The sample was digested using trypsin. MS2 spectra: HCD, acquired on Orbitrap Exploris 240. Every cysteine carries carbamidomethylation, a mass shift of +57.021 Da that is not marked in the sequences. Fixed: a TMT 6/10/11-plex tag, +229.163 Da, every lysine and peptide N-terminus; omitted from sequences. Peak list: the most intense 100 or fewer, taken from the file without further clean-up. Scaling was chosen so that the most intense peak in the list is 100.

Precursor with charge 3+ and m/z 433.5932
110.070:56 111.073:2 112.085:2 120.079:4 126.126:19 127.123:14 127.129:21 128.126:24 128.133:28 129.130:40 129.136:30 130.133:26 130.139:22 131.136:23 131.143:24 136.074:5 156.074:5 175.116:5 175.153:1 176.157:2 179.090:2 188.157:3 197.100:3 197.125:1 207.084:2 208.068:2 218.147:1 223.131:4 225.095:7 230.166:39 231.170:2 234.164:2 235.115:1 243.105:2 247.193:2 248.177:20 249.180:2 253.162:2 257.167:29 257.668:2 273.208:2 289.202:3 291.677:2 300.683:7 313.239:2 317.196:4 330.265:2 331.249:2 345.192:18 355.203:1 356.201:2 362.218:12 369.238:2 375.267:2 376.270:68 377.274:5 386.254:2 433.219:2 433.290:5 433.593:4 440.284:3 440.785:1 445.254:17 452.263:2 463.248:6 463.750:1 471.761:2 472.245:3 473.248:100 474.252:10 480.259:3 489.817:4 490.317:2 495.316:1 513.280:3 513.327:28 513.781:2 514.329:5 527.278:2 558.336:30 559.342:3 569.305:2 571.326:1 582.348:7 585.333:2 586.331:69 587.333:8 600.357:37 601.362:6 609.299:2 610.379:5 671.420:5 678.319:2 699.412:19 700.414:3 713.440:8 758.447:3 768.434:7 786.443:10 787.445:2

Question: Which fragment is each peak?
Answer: 376.270 y1 +K, 513.327 y2 +H, 257.167 y2++, 600.357 y3 +S, 300.683 y3++, 713.440 y4 +L, 345.192 b1 +D, 473.248 b2 +Q, 586.331 b3 +L, 699.412 b4 +L, 786.443 b5 +S, 495.316 y2-H2O, 582.348 y3-H2O, 291.677 y3-H2O++, 569.305 b3-NH3, 768.434 b5-H2O, 317.196 a1, 445.254 a2, 558.336 a3, 671.420 a4, 758.447 a5, 433.593 parent+++, 197.100 int. SH-CO, 207.084 int. SH-H2O, 225.095 int. SH, 110.070 imm(H), 230.166 intact tag, 126.126 reporter, 127.123 reporter, 127.129 reporter, 128.126 reporter, 128.133 reporter, 129.130 reporter, 129.136 reporter, 130.133 reporter, 130.139 reporter, 131.136 reporter, 131.143 reporter, 111.073 imm(H) iso1, 231.170 intact tag iso1, 257.668 y2++ iso1, 377.274 y1 iso1, 474.252 b2 iso1, 514.329 y2 iso1, 559.342 a3 iso1, 587.333 b3 iso1, 601.362 y3 iso1, 700.414 b4 iso1, 787.445 b5 iso1

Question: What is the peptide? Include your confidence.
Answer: DQLLSHK
Certainty: high